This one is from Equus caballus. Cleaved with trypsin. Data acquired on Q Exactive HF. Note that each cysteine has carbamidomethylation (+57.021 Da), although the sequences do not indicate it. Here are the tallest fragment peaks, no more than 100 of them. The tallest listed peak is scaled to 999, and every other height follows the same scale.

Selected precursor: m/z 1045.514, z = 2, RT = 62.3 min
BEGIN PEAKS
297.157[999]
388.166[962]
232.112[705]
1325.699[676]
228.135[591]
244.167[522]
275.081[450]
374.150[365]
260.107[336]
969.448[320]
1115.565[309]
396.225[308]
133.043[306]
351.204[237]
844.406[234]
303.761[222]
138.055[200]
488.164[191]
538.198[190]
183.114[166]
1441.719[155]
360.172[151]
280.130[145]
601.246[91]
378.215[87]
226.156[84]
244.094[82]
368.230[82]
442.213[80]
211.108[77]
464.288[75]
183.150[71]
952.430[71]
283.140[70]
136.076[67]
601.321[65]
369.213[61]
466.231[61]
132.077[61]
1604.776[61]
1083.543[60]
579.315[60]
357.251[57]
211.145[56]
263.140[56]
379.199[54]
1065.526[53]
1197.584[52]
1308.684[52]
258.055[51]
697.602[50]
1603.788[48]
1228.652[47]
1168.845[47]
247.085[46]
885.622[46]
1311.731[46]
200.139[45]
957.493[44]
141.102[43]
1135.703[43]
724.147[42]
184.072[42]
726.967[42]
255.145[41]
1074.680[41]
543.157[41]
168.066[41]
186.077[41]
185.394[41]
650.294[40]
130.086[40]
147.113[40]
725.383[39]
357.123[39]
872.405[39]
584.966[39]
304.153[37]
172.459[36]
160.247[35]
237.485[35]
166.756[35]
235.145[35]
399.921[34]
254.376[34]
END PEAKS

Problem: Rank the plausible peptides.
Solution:
#1 INCVYDPLGTINEEDLPK [0.99]

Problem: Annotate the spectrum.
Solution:
  147.113 y1
  244.167 y2
  357.251 y3
  601.321 y5
  844.406 y7
  957.493 y8
  1115.565 y10
  1228.652 y11
  1325.699 y12
  1603.788 y14
  228.135 b2
  388.166 b3
  650.294 b5
  130.086 y1-NH3
  226.156 y2-H2O
  1308.684 y12-NH3
  211.108 b2-NH3
  200.139 a2
  360.172 a3
  369.213 internal PLGT
  374.150 internal NCV
  488.164 internal NEED
  538.198 internal CVYD
  133.043 immonium C(cam)
  136.076 immonium Y

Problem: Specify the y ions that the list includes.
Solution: y1, y2, y3, y5, y7, y8, y10, y11, y12 and y14.